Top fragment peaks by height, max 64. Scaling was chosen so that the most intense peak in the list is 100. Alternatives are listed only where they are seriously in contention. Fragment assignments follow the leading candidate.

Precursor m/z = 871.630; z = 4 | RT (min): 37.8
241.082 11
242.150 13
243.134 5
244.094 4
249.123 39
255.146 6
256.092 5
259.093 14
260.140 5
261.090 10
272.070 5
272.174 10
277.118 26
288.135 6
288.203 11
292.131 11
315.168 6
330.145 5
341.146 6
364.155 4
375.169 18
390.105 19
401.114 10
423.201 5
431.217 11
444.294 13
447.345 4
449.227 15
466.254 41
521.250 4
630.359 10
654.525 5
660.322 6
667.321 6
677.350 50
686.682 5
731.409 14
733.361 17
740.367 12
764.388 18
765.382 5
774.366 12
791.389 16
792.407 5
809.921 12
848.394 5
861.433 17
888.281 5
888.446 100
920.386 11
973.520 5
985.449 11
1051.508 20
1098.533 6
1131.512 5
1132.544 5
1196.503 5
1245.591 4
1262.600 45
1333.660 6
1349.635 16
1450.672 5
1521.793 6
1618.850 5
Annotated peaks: 241.082: internal EE-H2O | 242.150: internal LQ | 249.123: a2 | 259.093: internal EE | 261.090: internal ME | 277.118: b2 | 315.168: internal GSIG | 364.155: b3 | 375.169: internal PNY | 390.105: internal C[Carbamidomethyl]GGD | 423.201: internal PNPN | 449.227: y4-NH3 | 466.254: y4 | 660.322: y6-NH3 | 677.350: y6 | 774.366: y7-NH3 | 791.389: y7 | 888.446: y8 | 1051.508: y9 | 1245.591: y11-NH3 | 1262.600: y11 | 1349.635: y12 | 1450.672: y13
Top hit: FESSMEEC[Carbamidomethyl]GGDLQGSIGTFTSPNYPNPNPHGR isolated at M+1
Confidence: weak
Also possible: FESSMEEC[Carbamidomethyl]GGDLQ[Deamidated]GSIGTFTSPNYPNPNPHGR (very weak)
Deamidation and a 13C precursor both add about 1 Da.
Source protein: Cubilin (CUBN, O60494)
Position in protein: 2445-2476
Species: Homo sapiens

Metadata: Origin (species): Homo sapiens. The sample: material: urinary exosomes. The proteins were cleaved with trypsin. The data were collected using HCD fragmentation.